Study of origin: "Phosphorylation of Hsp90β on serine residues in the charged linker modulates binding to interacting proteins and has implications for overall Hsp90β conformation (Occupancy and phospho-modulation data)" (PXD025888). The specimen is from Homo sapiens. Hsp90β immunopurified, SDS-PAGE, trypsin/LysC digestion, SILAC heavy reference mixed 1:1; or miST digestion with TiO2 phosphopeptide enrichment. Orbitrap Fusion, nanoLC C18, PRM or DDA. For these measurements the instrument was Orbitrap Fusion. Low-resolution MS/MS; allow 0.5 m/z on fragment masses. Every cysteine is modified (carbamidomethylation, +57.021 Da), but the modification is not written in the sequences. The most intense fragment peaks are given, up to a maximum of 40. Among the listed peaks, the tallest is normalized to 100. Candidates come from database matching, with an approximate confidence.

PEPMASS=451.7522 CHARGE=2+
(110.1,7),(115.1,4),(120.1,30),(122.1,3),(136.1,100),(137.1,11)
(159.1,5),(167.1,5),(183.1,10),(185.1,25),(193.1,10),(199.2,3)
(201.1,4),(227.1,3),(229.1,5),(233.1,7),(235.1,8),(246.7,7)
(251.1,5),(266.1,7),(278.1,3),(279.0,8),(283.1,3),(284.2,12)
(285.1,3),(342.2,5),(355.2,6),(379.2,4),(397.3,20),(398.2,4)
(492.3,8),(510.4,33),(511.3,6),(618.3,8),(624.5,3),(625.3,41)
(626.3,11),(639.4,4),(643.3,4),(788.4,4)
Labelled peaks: 136.1: imm. Y | 625.3: y5 | 510.4: y4 | 185.1: y1 | 397.3: y3 | 284.2: y2 | 626.3: y5 M+1 | 492.3: y4-H2O | 266.1: y2-H2O | 511.3: y4 M+1 | 167.1: y1-H2O | 788.4: y6 | 115.1: b2 | 398.2: y3 M+1 | 379.2: y3-H2O | 278.1: b3
Suggested sequence: GGYDLLVR(+10)
Conf.: 99%
Modified residues: a heavy SILAC label on R8; Molecular formula: C34[13C]6H65N7[15N]4O12; Calculated mass: 901.4897 Da; Mass error: +0.2 ppm; Explained intensity: 64%; Backbone bonds with an ion: 6 of 7; Source protein: Coatomer subunit gamma-2 (COPG2, Q9UBF2); Position in protein: 833-840; Precursor neutral mass: 901.490 Da; Stretches of unproven order: none